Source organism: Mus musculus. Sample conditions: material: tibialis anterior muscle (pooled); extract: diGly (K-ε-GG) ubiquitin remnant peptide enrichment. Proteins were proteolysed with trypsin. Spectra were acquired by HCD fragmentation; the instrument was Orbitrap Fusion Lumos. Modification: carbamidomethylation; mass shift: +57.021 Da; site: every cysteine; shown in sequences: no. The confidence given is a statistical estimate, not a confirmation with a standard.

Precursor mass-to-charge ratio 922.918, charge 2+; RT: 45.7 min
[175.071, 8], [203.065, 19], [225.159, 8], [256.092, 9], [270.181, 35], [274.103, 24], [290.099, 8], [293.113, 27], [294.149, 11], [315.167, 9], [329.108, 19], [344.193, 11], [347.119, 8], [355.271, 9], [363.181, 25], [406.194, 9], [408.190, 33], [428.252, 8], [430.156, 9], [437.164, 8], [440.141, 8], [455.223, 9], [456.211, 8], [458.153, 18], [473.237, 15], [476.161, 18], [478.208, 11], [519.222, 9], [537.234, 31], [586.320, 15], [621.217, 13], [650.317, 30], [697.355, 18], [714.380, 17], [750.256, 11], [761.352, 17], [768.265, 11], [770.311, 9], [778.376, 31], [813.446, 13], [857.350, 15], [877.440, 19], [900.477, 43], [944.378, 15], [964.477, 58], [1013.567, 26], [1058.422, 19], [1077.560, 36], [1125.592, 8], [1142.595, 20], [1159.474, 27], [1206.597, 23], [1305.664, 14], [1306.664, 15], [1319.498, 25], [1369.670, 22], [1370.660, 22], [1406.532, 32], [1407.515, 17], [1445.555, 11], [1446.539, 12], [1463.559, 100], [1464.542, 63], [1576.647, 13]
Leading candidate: SDSGEYELSVQIENM(+15.99)K
Posterior probability: 99%
Not ruled out: none in contention
Modifications: oxidation on M15
Calculated mass: 1843.8146 Da
Explained intensity: 54%
Bonds covered: 13 of 15
Source protein: Myosin-binding protein C, fast-type (Mybpc2, Q5XKE0)
Stretches of unproven order: S1-D2, M15-K16
Matched peaks: 175.071 -> a2+, 203.065 -> b2+, 256.092 -> internal-SGE-H2O, 274.103 -> internal-SGE, 290.099 -> b3+, 294.149 -> y2+, 315.167 -> internal-SVQ, 329.108 -> b4-H2O+, 344.193 -> y3-CH4SO+, 347.119 -> b4+, 406.194 -> internal-YEL, 408.190 -> y3+, 428.252 -> internal-LSVQ, 437.164 -> internal-SGEY, 458.153 -> b5-H2O+, 473.237 -> y4-CH4SO+, 476.161 -> b5+, 519.222 -> y4-H2O+, 537.234 -> y4+, 586.320 -> y5-CH4SO+, 621.217 -> b6-H2O+, 650.317 -> y5+, 714.380 -> y6-CH4SO+, 750.256 -> b7-H2O+, 761.352 -> y6-NH3+, 768.265 -> b7+, 778.376 -> y6+, 813.446 -> y7-CH4SO+, 877.440 -> y7+, 900.477 -> y8-CH4SO+, 964.477 -> y8+, 1013.567 -> y9-CH4SO+, 1077.560 -> y9+, 1206.597 -> y10+, 1305.664 -> y11-CH4SO+, 1306.664 -> y11-CH4SO+ isotope, 1369.670 -> y11+
Looks chimeric with: VGLIGSCTNSSYEDMGR, charge 2, m/z 923.41; its peaks: 270.181 -> b3+, 363.181 -> y3+, 478.208 -> y4+, 770.311 -> y6+, 857.350 -> y7+, 944.378 -> y8+, 1058.422 -> y9+, 1159.474 -> y10+, 1319.498 -> y11+, 1406.532 -> y12+, 1463.559 -> y13+